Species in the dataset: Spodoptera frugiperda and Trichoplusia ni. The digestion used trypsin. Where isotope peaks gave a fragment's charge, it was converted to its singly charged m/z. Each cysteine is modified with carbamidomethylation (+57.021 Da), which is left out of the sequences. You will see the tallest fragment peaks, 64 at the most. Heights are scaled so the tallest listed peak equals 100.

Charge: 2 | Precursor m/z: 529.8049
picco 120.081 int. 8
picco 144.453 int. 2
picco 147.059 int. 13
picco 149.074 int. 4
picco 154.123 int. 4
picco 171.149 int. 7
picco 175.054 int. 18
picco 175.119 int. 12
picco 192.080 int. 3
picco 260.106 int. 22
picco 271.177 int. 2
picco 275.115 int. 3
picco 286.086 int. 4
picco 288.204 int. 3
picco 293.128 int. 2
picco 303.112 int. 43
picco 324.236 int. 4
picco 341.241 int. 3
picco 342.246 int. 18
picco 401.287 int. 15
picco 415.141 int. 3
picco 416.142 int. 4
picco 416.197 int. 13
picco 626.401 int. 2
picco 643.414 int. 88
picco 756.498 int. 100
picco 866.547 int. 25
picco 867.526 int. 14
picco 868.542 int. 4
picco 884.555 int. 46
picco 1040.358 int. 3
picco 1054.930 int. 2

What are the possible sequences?
[Carbamyl]-MQLLEIIR 0.90

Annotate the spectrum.
a1 at 147.059; b1 at 175.054; y1 at 175.119; y2-NH3 at 271.177; a2 at 275.115; b2-NH3 at 286.086; y2 at 288.204; b2 at 303.112; y3 at 401.287; b3 at 416.197; y5 at 643.414; y6 at 756.498; y7-H2O at 866.547; y7-NH3 at 867.526; y7 at 884.555

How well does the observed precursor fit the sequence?
Since the calculated m/z is 529.8050, the error works out to -0.1 ppm.

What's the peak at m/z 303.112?
m/z: 303.112 | Ion: b2 | Description: the first 2 residues (MQ), charge 1+

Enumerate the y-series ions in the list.
y1, y2, y3, y5, y6 and y7.

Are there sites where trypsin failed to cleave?
None present.